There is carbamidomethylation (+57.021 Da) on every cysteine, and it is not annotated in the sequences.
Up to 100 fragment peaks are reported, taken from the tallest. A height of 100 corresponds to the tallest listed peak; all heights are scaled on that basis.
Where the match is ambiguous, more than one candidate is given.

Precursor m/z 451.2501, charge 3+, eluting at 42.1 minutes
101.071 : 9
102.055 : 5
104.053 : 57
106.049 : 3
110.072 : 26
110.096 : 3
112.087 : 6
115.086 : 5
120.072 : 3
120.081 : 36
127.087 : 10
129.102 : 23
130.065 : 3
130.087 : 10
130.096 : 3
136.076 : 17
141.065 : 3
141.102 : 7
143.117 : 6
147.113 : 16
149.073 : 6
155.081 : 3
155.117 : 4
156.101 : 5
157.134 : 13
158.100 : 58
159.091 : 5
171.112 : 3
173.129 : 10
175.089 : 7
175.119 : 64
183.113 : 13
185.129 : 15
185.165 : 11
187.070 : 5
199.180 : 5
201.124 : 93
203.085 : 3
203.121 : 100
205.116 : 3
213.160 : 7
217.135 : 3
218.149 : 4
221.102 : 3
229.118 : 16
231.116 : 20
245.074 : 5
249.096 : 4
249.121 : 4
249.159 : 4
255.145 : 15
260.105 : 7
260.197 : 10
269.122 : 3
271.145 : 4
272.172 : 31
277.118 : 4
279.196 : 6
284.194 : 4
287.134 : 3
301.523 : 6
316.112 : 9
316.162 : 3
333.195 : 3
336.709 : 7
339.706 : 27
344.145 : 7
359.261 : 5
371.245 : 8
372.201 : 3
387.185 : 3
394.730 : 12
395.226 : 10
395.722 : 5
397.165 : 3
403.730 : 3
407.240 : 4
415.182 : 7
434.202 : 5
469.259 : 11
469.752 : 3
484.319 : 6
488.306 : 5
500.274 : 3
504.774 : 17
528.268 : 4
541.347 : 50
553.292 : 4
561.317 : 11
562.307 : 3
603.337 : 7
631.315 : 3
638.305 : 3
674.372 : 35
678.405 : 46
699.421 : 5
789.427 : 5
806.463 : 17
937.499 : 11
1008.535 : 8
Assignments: y1 at 175.119, y2 at 272.172, y4 at 484.319, y5 at 541.347, y6 at 678.405, y6²⁺ at 339.706, y7 at 806.463, y8 at 937.499, y8²⁺ at 469.259, y9 at 1008.535, y9²⁺ at 504.774, y10²⁺ at 561.317, b2 at 231.116, y2-NH3 at 255.145, y7-NH3²⁺ at 395.226, b5-H2O at 528.268, a2 at 203.121, internal GL-CO at 143.117, internal LA-CO at 157.134, internal GL at 171.112, internal AM-CO at 175.089, internal LA at 185.129, internal VL-CO at 185.165, internal AM at 203.085, internal VL at 213.160, internal MQ at 260.105, internal MQH at 397.165, internal HGLV at 407.240, imm(Q) at 101.071, imm(M) at 104.053, imm(H) at 110.072, imm(R-NH3) at 112.087
Best match: MVLAMQHGLVPR - 99%
Modifications: none
Mass error: +1.5 ppm
Cleavages seen: 9 of 11
Protein: Polyketide synthase (C4TAR0)
Location: 318-329
Protein's organism: Streptomyces peucetius
Precursor neutral mass: 1350.728 Da
Order taken from the database: M1-V2, L9-V10
Likely co-fragmented peptide: DLADEVLK, 2+, precursor 451.75. Ions: y1 at 147.113, b2 at 229.118, y2 at 260.197, b4 at 415.182, y4 at 488.306, y5 at 603.337, y6 at 674.372

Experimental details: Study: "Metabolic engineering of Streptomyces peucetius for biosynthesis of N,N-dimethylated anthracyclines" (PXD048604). The sample was taken from Streptomyces peucetius subsp. caesius. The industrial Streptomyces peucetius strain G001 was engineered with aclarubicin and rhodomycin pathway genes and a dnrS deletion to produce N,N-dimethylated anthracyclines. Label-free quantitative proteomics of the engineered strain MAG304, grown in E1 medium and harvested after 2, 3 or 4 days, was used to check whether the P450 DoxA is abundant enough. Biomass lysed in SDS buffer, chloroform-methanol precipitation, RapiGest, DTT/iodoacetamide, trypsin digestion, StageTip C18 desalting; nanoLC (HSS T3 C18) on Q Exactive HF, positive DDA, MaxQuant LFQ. Proteolytic enzyme: trypsin. The peptide ions were fragmented by HCD; the mass spectrometer was Q Exactive HF.